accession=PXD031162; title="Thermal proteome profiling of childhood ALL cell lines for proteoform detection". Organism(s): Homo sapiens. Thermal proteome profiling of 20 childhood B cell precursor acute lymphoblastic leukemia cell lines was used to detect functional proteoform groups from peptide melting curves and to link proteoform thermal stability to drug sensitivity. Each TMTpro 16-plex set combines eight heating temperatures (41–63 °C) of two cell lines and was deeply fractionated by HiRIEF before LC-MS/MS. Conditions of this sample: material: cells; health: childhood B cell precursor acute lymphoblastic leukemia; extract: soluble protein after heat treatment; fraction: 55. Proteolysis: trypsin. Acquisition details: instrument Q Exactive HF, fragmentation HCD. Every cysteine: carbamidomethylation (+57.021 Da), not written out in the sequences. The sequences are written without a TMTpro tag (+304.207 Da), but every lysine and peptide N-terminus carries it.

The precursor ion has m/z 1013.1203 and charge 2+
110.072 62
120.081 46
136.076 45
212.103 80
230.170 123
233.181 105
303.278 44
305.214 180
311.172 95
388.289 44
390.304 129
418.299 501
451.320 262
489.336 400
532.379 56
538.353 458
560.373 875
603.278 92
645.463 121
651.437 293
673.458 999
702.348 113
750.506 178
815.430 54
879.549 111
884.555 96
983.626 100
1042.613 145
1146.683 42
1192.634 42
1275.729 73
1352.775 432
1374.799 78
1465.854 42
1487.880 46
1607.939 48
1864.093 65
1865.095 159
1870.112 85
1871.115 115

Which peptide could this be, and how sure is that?
LAALPNVYEVISK
Conf.: very strong

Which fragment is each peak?
451.320 is y1 | 538.353 is y2 | 651.437 is y3 | 750.506 is y4 | 879.549 is y5 | 1042.613 is y6 | 1352.775 is y9 | 1465.854 is y10 | 1607.939 is y12 | 418.299 is b1 | 489.336 is b2 | 560.373 is b3 | 673.458 is b4 | 884.555 is b6 | 983.626 is b7 | 1146.683 is b8 | 1275.729 is b9 | 1374.799 is b10 | 1487.880 is b11 | 390.304 is a1 | 532.379 is a3 | 645.463 is a4 | 212.103 is int PN | 311.172 is int PNV | 603.278 is int PNVYE | 702.348 is int PNVYEV | 136.076 is immonium Y | 305.214 is cleaved tag

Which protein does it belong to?
DNA replication licensing factor MCM5 (MCM5, P33992), residues 325 to 337.

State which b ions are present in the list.
b1, b2, b3, b4, b6, b7, b8, b9, b10 and b11.